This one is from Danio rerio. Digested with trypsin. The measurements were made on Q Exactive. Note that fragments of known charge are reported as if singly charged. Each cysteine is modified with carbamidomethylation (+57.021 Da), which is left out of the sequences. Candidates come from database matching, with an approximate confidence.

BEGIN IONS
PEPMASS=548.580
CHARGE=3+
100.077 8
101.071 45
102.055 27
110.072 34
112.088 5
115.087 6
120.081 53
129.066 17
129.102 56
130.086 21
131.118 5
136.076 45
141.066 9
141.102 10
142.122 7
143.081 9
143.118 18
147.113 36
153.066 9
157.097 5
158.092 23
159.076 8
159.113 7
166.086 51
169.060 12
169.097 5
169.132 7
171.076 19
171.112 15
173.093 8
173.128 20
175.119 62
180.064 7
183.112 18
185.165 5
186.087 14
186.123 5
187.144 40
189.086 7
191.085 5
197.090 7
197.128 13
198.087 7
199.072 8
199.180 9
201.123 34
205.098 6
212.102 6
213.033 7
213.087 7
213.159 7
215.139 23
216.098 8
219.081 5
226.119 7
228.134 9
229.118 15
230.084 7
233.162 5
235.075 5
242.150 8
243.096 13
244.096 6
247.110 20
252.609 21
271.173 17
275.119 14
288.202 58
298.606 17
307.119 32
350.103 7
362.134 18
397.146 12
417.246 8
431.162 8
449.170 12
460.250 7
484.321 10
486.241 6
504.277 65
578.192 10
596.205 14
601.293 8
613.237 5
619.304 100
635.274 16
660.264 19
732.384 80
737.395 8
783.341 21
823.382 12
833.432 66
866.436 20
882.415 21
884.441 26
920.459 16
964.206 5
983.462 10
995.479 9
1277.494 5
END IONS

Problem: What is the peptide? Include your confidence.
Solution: VM[Oxidation]DSM[Oxidation]QSTLDSEIR
Estimated probability: 0.99
Not ruled out: none

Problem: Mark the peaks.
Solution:
101.071,Q immonium
102.055,E immonium
112.088,R-NH3 immonium
158.092,y1-NH3
175.119,y1
183.112,b2-CH4SO
247.110,b2
271.173,y2-NH3
288.202,y2
350.103,int. M[Oxidation]DS
362.134,b3
417.246,y3
431.162,b4-H2O
449.170,b4
504.277,y4
578.192,b5-H2O
596.205,b5
601.293,y5-H2O
619.304,y5
660.264,b6-CH4SO
732.384,y6
833.432,y7
920.459,y8

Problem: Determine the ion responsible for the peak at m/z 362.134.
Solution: Ion: b3. m/z: 362.134. Corresponds to the first 3 residues (VMD), charge 1+.

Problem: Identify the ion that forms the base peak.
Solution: That peak, m/z 619.304, is y5: the last 5 residues (DSEIR), charge 1+.

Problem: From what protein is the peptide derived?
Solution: Myosin heavy chain, fast skeletal muscle (zgc:66156, A0AB32TF38), residues 1596 to 1609 (not unique: other genes encoding it, 2).